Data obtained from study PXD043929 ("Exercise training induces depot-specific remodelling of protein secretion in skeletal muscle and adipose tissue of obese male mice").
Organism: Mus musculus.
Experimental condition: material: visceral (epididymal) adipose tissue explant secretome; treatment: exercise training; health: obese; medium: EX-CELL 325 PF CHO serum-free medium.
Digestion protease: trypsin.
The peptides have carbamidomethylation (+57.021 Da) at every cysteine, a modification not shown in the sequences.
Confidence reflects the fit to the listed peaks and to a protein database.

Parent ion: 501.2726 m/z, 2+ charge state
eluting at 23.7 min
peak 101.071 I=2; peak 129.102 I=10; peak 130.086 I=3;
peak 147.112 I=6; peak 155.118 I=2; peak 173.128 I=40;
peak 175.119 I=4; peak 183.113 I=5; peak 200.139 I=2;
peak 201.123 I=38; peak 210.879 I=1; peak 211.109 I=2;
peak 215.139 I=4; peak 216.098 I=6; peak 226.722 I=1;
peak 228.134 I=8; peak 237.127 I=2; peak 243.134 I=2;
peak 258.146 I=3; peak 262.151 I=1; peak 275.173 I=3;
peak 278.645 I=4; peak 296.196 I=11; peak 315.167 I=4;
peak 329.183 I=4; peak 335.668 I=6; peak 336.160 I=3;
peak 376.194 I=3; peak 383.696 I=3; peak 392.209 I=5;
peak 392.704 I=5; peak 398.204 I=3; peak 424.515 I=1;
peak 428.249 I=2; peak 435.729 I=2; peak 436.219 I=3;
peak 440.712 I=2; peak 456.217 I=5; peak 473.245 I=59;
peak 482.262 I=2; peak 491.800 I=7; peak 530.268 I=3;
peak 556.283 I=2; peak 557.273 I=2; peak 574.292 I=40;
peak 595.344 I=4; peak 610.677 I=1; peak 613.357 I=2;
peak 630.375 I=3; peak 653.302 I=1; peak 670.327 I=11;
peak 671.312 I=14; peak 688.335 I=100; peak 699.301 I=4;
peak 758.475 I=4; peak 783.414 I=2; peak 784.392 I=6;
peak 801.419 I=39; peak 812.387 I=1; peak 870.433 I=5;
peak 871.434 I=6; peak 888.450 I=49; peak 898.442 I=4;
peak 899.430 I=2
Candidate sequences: {"LSINTPNSR": "near certain, 99%"}
Mods: none | Formula: C41H72N14O15 | Bonds covered: 8 of 8 | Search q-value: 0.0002 | Precursor neutral mass: 1000.531 Da
Fragment matches: a2 = 173.128, y1 = 175.119, b2-H2O = 183.113, int IN-CO = 200.139, b2 = 201.123, int NT = 216.098, int IN = 228.134, y4 2+ = 237.127, y2 = 262.151, y5-H2O 2+ = 278.645, b3-H2O = 296.196, int SIN = 315.167, int INT = 329.183, y6-H2O 2+ = 335.668, y6-NH3 2+ = 336.160, y3 = 376.194, y7-H2O 2+ = 392.209, y7-NH3 2+ = 392.704, b4 = 428.249, y8-NH3 2+ = 436.219, y4-NH3 = 456.217, y4 = 473.245, y5-H2O = 556.283, y5 = 574.292, y6-H2O = 670.327, y6-NH3 = 671.312, y6 = 688.335, y7-H2O = 783.414, y7-NH3 = 784.392, y7 = 801.419, y8-H2O = 870.433, y8 = 888.450